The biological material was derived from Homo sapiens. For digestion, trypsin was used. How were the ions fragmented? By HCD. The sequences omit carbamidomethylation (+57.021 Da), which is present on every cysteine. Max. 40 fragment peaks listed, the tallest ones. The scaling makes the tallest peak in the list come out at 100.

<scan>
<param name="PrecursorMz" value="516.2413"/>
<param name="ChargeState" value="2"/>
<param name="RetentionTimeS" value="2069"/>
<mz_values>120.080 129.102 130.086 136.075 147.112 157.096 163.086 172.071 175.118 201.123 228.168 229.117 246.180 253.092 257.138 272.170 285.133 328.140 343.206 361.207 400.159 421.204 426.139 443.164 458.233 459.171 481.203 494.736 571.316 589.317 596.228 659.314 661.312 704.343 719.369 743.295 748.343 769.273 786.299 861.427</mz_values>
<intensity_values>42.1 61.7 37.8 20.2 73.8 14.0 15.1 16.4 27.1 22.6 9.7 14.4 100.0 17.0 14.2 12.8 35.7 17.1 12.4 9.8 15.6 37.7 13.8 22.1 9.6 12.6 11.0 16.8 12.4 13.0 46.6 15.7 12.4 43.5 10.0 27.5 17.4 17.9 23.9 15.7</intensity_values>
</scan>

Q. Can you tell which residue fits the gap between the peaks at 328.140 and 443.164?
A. Gap 115.024: aspartate (D), residue mass 115.027.

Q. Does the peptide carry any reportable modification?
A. Yes (carbamylation on the N-terminus).

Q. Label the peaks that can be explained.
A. 120.080 [F immonium], 129.102 [y1-H2O], 130.086 [y1-NH3], 147.112 [y1], 163.086 [a1], 201.123 [DI-CO internal], 228.168 [y2-H2O], 229.117 [DI internal], 246.180 [y2], 253.092 [HD internal], 328.140 [b2], 361.207 [y3], 421.204 [y7²⁺], 443.164 [b3], 459.171 [DIDD internal], 481.203 [HDID internal], 589.317 [y5], 704.343 [y6], 786.299 [b6]

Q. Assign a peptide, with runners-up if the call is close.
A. [+43.0058]-FHDIDDVK (0.99)

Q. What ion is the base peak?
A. Identity of m/z 246.180: y2 - the last 2 residues (VK), charge 1+.

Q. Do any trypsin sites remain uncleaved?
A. No missed cleavages.